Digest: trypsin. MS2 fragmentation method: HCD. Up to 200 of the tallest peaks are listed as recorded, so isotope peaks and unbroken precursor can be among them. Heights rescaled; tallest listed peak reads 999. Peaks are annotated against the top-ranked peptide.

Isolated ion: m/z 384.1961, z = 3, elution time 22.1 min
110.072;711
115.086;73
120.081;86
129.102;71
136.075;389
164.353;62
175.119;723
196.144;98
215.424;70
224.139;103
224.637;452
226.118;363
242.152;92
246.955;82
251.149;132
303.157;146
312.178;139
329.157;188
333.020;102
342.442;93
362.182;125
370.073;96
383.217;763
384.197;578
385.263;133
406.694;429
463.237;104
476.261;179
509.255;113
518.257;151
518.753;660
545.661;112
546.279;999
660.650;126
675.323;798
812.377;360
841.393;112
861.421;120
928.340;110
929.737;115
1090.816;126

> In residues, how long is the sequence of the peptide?
The peptide is 9 residues long.

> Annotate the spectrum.
175.119 (y(1)); 312.178 (y(2)); 546.279 (y(4)); 675.323 (y(5)); 812.377 (y(6)); 406.694 (y(6)^2); 463.237 (y(7)^2); 226.118 (b(2)); 476.261 (b(4)); 303.157 (b(5)^2); 329.157 (y(5)-H2O^2); 518.257 (y(8)-H2O^2); 518.753 (y(8)-NH3^2); 384.197 (parent^3); 242.152 (int QL); 251.149 (int LH); 110.072 (Imm-H); 136.075 (Imm-Y)

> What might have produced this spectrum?
PQLHEYAHR - 99%

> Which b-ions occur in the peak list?
b2, b4 and b5.

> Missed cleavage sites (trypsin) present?
Missed cleavages: none.

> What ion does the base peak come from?
The peak at m/z 546.279 is the ion y(4), which here means the last 4 residues (YAHR), charge 1+.